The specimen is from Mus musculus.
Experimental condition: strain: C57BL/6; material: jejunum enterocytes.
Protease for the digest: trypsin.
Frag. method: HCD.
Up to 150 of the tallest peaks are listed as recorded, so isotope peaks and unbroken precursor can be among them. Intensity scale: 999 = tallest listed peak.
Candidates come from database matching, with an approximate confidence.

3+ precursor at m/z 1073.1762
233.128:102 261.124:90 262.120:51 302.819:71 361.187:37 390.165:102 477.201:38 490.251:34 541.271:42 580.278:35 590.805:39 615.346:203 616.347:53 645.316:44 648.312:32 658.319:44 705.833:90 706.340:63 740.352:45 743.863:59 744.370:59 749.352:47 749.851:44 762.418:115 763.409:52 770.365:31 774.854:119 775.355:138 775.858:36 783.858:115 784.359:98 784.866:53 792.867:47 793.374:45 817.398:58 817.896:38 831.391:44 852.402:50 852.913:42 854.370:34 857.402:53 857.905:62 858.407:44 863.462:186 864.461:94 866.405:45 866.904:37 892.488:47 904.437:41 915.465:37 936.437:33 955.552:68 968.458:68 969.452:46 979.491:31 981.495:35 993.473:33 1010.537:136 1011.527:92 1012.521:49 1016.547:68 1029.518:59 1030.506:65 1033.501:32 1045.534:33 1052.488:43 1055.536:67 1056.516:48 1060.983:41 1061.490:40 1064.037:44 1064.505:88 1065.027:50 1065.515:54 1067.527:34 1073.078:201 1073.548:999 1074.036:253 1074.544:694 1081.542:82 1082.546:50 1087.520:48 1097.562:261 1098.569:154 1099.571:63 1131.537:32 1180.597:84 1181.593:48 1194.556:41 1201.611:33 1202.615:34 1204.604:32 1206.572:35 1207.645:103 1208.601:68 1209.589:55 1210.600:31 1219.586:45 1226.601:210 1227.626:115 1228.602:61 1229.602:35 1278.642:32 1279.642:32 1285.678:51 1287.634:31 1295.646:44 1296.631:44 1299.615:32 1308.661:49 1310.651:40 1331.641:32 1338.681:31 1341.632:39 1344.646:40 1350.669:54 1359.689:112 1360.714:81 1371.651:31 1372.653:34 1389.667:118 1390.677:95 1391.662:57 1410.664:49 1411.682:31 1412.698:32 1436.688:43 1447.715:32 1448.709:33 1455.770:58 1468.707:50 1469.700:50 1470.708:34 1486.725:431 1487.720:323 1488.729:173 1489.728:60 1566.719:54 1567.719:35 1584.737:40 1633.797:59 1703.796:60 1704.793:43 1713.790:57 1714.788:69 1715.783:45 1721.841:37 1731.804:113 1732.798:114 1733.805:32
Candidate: FNVFHWHLVDDSSFPYESFTFPELTR
Estimated confidence: confident
Mods: none
Monoisotopic mass: 3216.4981 Da
Mass error: +2.7 ppm
Share of listed intensity explained: 54%
Cleavages seen: 19 of 25
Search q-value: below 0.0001
Organism: Mus musculus
Fragment annotation:
233.128 → internal PY-CO
261.124 → internal PY
262.120 → b2
361.187 → b3
390.165 → internal PYE
477.201 → internal PYES
490.251 → b4-H2O
541.271 → b8²⁺
590.805 → b9²⁺
615.346 → y5
616.347 → y5 M+1
645.316 → b5
648.312 → b10²⁺
705.833 → b11²⁺
706.340 → b11²⁺ M+1
740.352 → b12-H2O²⁺
743.863 → y12²⁺
744.370 → y12²⁺ M+1
749.352 → b12²⁺
749.851 → b12²⁺ M+1
762.418 → y6
783.858 → b13-H2O²⁺
784.359 → b13-H2O²⁺ M+1
784.866 → b13-H2O²⁺ M+2
792.867 → b13²⁺
793.374 → b13²⁺ M+1
817.398 → y13²⁺
817.896 → y13²⁺ M+1
831.391 → b6
852.402 → y14-NH3²⁺
857.402 → b14-H2O²⁺
857.905 → b14-NH3²⁺
858.407 → b14-NH3²⁺ M+1
863.462 → y7
864.461 → y7 M+1
866.405 → b14²⁺
866.904 → b14²⁺ M+1
904.437 → y15²⁺
968.458 → b7
1010.537 → y8
1052.488 → b17-NH3²⁺
1060.983 → b17²⁺
1061.490 → b17²⁺ M+1
1064.505 → b8-NH3
1065.515 → b8-NH3 M+1
1081.542 → b8
1082.546 → b8 M+1
1097.562 → y9
1098.569 → y9 M+1
1099.571 → y9 M+2
1180.597 → b9
1181.593 → b9 M+1
1208.601 → y10-H2O
1209.589 → y10-NH3
1210.600 → y10-NH3 M+1
1226.601 → y10
1295.646 → b10
1341.632 → b22-H2O²⁺
1371.651 → y11-H2O
1372.653 → y11-NH3
1389.667 → y11
1390.677 → y11 M+1
1410.664 → b11
1468.707 → y12-H2O
1469.700 → y12-NH3
1470.708 → y12-NH3 M+1
1486.725 → y12
1487.720 → y12 M+1
1488.729 → y12 M+2
1489.728 → y12 M+3
1566.719 → b13-H2O
1567.719 → b13-H2O M+1
1584.737 → b13
1633.797 → y13
1703.796 → y14-NH3
1704.793 → y14-NH3 M+1
1713.790 → b14-H2O
1714.788 → b14-NH3
1715.783 → b14-NH3 M+1
1731.804 → b14
1732.798 → b14 M+1
1733.805 → b14 M+2